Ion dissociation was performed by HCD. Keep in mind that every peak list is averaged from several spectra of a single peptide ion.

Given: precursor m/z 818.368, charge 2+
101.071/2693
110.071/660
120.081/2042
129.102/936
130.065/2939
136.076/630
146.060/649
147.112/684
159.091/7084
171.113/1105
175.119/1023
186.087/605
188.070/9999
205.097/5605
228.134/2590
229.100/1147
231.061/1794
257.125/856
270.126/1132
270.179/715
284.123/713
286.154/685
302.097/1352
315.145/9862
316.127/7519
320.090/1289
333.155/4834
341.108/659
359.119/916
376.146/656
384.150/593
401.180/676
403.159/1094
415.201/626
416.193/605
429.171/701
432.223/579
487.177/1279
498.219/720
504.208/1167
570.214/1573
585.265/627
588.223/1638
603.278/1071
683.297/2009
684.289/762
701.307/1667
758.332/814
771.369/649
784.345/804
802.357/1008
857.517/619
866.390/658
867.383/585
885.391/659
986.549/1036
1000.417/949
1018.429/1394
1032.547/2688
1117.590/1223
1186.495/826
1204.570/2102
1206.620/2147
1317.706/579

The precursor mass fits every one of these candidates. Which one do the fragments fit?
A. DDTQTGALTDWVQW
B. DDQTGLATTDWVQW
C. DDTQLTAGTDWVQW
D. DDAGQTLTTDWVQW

D.

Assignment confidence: 0.99
Annotated peaks: y1 (205.097) | y2 (333.155) | y3 (432.223) | b2 (231.061) | b3 (302.097) | b4 (359.119) | b5 (487.177) | b6 (588.223) | b7 (701.307) | b8 (802.357) | b10 (1018.429) | y2-H2O (315.145) | y2-NH3 (316.127) | y3-NH3 (415.201) | b4-H2O (341.108) | b6-H2O (570.214) | b7-H2O (683.297) | b8-H2O (784.345) | b9-H2O (885.391) | b10-H2O (1000.417) | b11-H2O (1186.495) | internal GQ (186.087) | internal VQ (228.134) | internal AGQ (257.125) | internal WV (286.154) | internal DWV (401.180) | internal TDW (403.159) | internal TTDW (504.208) | imm(Q) (101.071) | imm(W) (159.091) | b7-H2O+i (684.289)